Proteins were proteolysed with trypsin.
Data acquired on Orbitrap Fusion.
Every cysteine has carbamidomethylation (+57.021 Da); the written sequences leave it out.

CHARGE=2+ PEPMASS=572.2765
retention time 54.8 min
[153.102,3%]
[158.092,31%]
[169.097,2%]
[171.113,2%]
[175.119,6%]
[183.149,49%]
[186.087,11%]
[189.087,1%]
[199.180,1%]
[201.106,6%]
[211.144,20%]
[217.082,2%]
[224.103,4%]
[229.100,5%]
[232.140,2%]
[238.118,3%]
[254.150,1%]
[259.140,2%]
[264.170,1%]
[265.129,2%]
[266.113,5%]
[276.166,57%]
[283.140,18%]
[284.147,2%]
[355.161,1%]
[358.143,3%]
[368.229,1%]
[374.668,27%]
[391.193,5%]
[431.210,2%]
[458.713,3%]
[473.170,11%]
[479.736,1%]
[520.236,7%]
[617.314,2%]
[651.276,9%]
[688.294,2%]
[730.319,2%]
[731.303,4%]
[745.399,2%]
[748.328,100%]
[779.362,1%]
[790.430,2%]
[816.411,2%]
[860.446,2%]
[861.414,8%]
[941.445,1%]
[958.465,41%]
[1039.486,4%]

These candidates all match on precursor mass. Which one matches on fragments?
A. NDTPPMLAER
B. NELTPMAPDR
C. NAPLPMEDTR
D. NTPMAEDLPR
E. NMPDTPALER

Which one? C, NAPLPMEDTR. The counts of b and y ions that match are 1 for A, 1 for B, 13 for C, 1 for D and 1 for E.

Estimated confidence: 0.99
Peak annotations:
a2 158.092
int. AP 169.097
y1 175.119
int. PL-CO 183.149
b2 186.087
int. DT-CO 189.087
int. PM-CO 201.106
int. PL 211.144
int. DT 217.082
int. PM 229.100
y2-NH3 259.140
b3-H2O 265.129
b3-NH3 266.113
y2 276.166
b3 283.140
int. PME 358.143
y6(2+) 374.668
y3 391.193
y7(2+) 431.210
int. PMED 473.170
y8(2+) 479.736
y4 520.236
y5 651.276
y6-H2O 730.319
y6-NH3 731.303
y6 748.328
y7 861.414
y8-NH3 941.445
y8 958.465